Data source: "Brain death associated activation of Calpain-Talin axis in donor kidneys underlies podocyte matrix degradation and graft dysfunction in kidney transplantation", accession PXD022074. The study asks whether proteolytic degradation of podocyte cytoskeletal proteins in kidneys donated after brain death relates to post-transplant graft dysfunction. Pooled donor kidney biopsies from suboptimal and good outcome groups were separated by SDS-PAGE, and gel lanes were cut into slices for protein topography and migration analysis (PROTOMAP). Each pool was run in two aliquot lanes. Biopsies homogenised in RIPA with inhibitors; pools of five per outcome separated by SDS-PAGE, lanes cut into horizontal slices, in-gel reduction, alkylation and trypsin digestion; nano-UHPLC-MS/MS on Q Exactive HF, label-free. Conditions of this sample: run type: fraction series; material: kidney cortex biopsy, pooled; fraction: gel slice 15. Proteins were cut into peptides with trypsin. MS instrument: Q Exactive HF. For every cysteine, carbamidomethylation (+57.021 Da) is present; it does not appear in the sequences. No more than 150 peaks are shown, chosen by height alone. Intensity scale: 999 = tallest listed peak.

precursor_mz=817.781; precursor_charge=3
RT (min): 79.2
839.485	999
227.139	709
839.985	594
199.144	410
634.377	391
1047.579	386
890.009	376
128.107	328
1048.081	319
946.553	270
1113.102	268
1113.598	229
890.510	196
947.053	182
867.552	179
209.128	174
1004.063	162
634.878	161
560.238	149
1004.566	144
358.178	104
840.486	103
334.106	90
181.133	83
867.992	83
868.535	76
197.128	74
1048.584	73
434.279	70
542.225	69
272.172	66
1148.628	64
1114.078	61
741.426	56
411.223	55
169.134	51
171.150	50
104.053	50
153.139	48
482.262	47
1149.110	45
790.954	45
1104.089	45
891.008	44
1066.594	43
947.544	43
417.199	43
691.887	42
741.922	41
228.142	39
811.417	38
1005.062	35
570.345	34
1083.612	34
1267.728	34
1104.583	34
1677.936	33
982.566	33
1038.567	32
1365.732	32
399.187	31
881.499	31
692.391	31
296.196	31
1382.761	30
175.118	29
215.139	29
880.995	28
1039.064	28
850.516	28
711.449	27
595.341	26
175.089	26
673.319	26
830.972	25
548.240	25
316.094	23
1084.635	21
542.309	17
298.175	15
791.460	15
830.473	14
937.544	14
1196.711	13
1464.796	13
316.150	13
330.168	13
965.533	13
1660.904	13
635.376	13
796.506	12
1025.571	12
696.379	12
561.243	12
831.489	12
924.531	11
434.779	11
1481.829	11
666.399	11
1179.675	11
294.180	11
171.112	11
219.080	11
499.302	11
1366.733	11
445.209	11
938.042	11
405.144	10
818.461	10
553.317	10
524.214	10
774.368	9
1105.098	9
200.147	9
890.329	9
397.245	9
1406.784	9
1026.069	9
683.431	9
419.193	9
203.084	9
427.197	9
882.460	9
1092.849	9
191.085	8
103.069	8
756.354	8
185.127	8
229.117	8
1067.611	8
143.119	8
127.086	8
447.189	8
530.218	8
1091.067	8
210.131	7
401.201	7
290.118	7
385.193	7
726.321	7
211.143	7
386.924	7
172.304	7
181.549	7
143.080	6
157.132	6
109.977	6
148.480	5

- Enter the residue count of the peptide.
  Residues: 23.

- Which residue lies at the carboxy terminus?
  Residue: arginine (R).

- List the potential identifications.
  (+42.01)-LAMSDLTPVVDAITDALLAARPR
Reliability: good

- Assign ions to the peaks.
  175.118: y(1); 272.172: y(2); 499.302: y(4); 570.345: y(5); 683.431: y(6); 796.506: y(7); 867.552: y(8); 434.279: y(8)^2+; 982.566: y(9); 1083.612: y(10); 542.309: y(10)^2+; 1196.711: y(11); 1267.728: y(12); 634.377: y(12)^2+; 1382.761: y(13); 691.887: y(13)^2+; 1481.829: y(14); 741.426: y(14)^2+; 790.954: y(15)^2+; 1677.936: y(16); 839.485: y(16)^2+; 890.009: y(17)^2+; 946.553: y(18)^2+; 1004.063: y(19)^2+; 1047.579: y(20)^2+; 1113.102: y(21)^2+; 1148.628: y(22)^2+; 227.139: b(2); 358.178: b(3); 445.209: b(4); 560.238: b(5); 673.319: b(6); 774.368: b(7); 553.317: y(5)-NH3; 666.399: y(6)-NH3; 850.516: y(8)-NH3; 965.533: y(9)-NH3; 1066.594: y(10)-NH3; 1179.675: y(11)-NH3; 1365.732: y(13)-NH3; 1464.796: y(14)-NH3; 1660.904: y(16)-NH3; 830.473: y(16)-H2O^2+; 830.972: y(16)-NH3^2+; 880.995: y(17)-H2O^2+; 937.544: y(18)-H2O^2+; 1038.567: y(20)-H2O^2+; 1104.089: y(21)-H2O^2+; 209.128: b(2)-H2O; 427.197: b(4)-H2O; 542.225: b(5)-H2O; 756.354: b(7)-H2O; 128.107: a(1); 199.144: a(2); 143.080: internal-AA; 157.132: internal-AI-CO; 169.134: internal-PV-CO; 175.089: internal-AM-CO; 185.127: internal-AI; 191.085: internal-MS-CO; 197.128: internal-PV; 203.084: internal-AM; 215.139: internal-LT; 219.080: internal-MS; 229.117: internal-DL; 290.118: internal-AMS; 296.196: internal-PVV; 298.175: internal-TPV; 316.094: internal-MSD-H2O; 316.150: internal-SDL; 334.106: internal-MSD; 397.245: internal-TPVV; 401.201: internal-DAIT; 405.144: internal-AMSD; 411.223: internal-PVVD; 417.199: internal-SDLT; 447.189: internal-MSDL; 482.262: internal-PVVDA; 595.341: internal-PVVDAI; 104.053: M immonium; 200.147: a(2) iso1; 210.131: b(2)-H2O iso1; 228.142: b(2) iso1; 434.779: y(8)^2+ iso1; 561.243: b(5) iso1; 634.878: y(12)^2+ iso1; 635.376: y(12)^2+ iso2; 692.391: y(13)^2+ iso1; 741.922: y(14)^2+ iso1; 791.460: y(15)^2+ iso1; 839.985: y(16)^2+ iso1; 840.486: y(16)^2+ iso2; 881.499: y(17)-H2O^2+ iso1; 890.510: y(17)^2+ iso1; 891.008: y(17)^2+ iso2; 938.042: y(18)-H2O^2+ iso1; 947.053: y(18)^2+ iso1; 1004.566: y(19)^2+ iso1; 1005.062: y(19)^2+ iso2; 1039.064: y(20)-H2O^2+ iso1; 1048.081: y(20)^2+ iso1; 1048.584: y(20)^2+ iso2; 1104.583: y(21)-H2O^2+ iso1; 1113.598: y(21)^2+ iso1; 1366.733: y(13)-NH3 iso1

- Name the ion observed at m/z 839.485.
  m/z: 839.485 | Ion: y(16)^2+ | Description: the last 16 residues (PVVDAITDALLAARPR), charge 2+

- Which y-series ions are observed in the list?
  y1, y2, y4, y5, y6, y7, y8, y9, y10, y11, y12, y13, y14, y15, y16, y17, y18, y19, y20, y21 and y22.

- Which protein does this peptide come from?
  11-beta-hydroxysteroid dehydrogenase type 2 (HSD11B2, P80365), residues 313 to 335.